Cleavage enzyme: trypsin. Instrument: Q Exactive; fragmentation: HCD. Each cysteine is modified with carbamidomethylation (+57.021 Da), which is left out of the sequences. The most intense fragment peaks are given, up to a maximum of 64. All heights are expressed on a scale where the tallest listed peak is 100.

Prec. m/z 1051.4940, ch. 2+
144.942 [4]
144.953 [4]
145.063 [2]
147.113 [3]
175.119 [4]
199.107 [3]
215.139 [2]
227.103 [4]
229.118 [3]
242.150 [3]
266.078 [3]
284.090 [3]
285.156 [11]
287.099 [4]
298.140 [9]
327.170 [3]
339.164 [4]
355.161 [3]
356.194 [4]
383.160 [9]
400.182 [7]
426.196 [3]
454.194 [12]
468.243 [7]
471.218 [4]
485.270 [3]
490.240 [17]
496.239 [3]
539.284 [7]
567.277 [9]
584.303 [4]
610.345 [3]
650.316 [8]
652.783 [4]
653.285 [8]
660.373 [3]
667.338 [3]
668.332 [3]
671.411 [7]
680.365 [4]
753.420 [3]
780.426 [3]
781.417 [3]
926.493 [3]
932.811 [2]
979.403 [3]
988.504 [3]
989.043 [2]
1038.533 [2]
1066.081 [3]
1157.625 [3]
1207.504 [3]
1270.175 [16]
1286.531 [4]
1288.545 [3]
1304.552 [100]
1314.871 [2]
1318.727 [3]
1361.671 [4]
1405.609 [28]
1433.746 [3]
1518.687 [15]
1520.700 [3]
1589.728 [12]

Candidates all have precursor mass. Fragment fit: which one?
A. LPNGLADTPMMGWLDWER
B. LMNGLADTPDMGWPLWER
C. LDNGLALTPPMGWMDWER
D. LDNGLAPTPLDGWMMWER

C, LDNGLALTPPMGWMDWER.

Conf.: confident
Marked peaks:
  175.119 y1
  199.107 int. TP
  215.139 int. LT
  229.118 b2
  242.150 int. GLA
  285.156 int. NGL
  287.099 int. DNG
  356.194 int. NGLA
  383.160 b4-NH3
  400.182 b4
  490.240 y3
  496.239 b5-NH3
  567.277 b6-NH3
  584.303 b6
  652.783 y10 2+
  680.365 b7-NH3
  780.426 b8-H2O
  979.403 y7
  1207.504 y9
  1304.552 y10
  1405.609 y11
  1518.687 y12
  1589.728 y13